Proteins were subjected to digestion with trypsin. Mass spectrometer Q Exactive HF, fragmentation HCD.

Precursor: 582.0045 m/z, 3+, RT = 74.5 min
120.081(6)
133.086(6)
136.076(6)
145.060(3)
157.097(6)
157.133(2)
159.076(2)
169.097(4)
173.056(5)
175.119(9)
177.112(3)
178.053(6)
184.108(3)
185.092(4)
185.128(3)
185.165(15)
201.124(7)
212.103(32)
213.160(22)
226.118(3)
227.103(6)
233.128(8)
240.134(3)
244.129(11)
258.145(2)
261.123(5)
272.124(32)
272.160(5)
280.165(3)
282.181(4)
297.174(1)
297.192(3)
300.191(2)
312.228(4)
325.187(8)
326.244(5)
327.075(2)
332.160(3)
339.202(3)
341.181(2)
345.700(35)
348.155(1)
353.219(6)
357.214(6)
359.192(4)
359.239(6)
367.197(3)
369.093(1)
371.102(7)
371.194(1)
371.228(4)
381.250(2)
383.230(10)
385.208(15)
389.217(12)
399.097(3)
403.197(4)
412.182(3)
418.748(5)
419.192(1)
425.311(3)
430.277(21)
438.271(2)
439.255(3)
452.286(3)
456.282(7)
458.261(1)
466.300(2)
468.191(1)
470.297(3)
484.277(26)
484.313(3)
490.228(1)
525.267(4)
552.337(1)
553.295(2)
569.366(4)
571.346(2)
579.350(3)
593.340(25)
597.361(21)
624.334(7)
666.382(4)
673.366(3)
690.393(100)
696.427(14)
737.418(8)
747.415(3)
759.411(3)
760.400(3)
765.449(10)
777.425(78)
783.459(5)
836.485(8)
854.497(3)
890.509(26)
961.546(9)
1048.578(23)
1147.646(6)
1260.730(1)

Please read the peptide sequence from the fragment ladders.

The precursor m/z of 582.0045 at charge 3+ translates to a neutral mass of 1742.992 Da.

Reading from the C-terminal end, the y series starts at water plus a proton (19.018):
y1 175.119: +156.101 = R
y3 359.239: +184.120 = a gap that could be A + L/I
y4 430.277: +71.038 = A
y5 593.340: +163.063 = Y
y6 690.393: +97.053 = P
y7 777.425: +87.032 = S
y8 890.509: +113.084 = L/I
y9 961.546: +71.037 = A
y10 1048.578: +87.032 = S
y11 1147.646: +99.068 = V
y12 1260.730: +113.084 = L/I
Going from the last y ion to the whole peptide (MH+): 483.27 = residues not identified by this step

Reading from the N-terminal end, the b series starts at a proton (1.007):
b2 173.056: +172.049 = a gap that could be D + G
b3 272.124: +99.068 = V
b4 385.208: +113.084 = L/I
b5 484.277: +99.069 = V
b6 597.361: +113.084 = L/I
b7 696.427: +99.066 = V
b8 783.459: +87.032 = S
b9 854.497: +71.038 = A

So far the sequence reads [gap 172.049]VLVLVSALSPYA[gap 184.120]R, with masses in place of the unread parts. I and L are not distinguished.

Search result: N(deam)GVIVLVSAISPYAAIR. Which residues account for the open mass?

N(deam)G weighs 172.048, for the gap of 172.049.
AI weighs 184.121, for the gap of 184.120.
Total: 1742.993 Da calculated, 1742.992 Da from the precursor.

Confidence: firm
Peaks accounted for: 175.119 = y1; 359.239 = y3; 430.277 = y4; 593.340 = y5; 297.174 = y5++; 690.393 = y6; 345.700 = y6++; 777.425 = y7; 389.217 = y7++; 890.509 = y8; 961.546 = y9; 1048.578 = y10; 1147.646 = y11; 1260.730 = y12; 173.056 = b2; 272.124 = b3; 385.208 = b4; 484.277 = b5; 597.361 = b6; 696.427 = b7; 783.459 = b8; 854.497 = b9; 673.366 = y6-NH3; 759.411 = y7-H2O; 760.400 = y7-NH3; 367.197 = b4-H2O; 579.350 = b6-H2O; 765.449 = b8-H2O; 836.485 = b9-H2O; 145.060 = a2; 244.129 = a3; 357.214 = a4; 456.282 = a5; 569.366 = a6; 157.097 = int(GV); 157.133 = int(AI-CO); 159.076 = int(SA); 185.092 = int(SP); 185.128 = int(AI); 185.165 = int(VI-CO); 201.124 = int(IS); 213.160 = int(VI); 233.128 = int(PY-CO); 240.134 = int(VSA-H2O); 258.145 = int(VSA); 261.123 = int(PY); 272.160 = int(SAI); 282.181 = int(LVS-H2O); 300.191 = int(LVS); 312.228 = int(VIV); 326.244 = int(IVL); 332.160 = int(PYA); 348.155 = int(SPY); 359.192 = int(SAIS); 371.228 = int(LVSA); 403.197 = int(PYAA); 419.192 = int(SPYA); 425.311 = int(VIVL); 136.076 = Imm-Y